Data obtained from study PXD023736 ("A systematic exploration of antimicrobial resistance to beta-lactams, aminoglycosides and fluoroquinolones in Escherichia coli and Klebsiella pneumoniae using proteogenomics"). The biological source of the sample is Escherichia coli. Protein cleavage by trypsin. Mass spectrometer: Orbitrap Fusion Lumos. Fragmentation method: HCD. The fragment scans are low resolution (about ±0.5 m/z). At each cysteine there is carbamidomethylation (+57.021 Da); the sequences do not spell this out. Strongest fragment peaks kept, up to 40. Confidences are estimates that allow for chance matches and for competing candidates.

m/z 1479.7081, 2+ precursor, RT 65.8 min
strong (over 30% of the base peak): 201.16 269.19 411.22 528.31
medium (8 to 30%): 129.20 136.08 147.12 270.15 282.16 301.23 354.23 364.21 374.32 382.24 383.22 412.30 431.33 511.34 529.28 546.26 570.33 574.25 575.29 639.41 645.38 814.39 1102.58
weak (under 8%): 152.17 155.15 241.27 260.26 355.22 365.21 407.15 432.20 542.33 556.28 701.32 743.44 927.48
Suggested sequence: [-17.0265]-QVAEYADGIGPDYHMLIEETSQPGNIK, probable, 90%
Formula: C130H196N32O45S
Bond coverage: 11 of 26
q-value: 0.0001
From protein: Glycerophosphodiester phosphodiesterase, periplasmic (glpQ, P09394)
Species: Escherichia coli
Labelled peaks:
147.12,y1
260.26,y2
374.32,y3
431.33,y4
528.31,y5
743.44,y7
1102.58,y10
282.16,b3
411.22,b4
574.25,b5
645.38,b6
129.20,y1-H2O
511.34,y5-NH3
639.41,y6-NH3
556.28,b5-H2O
546.26,a5
136.08,Imm-Y
412.30,b4 M+1
529.28,y5 M+1
575.29,b5 M+1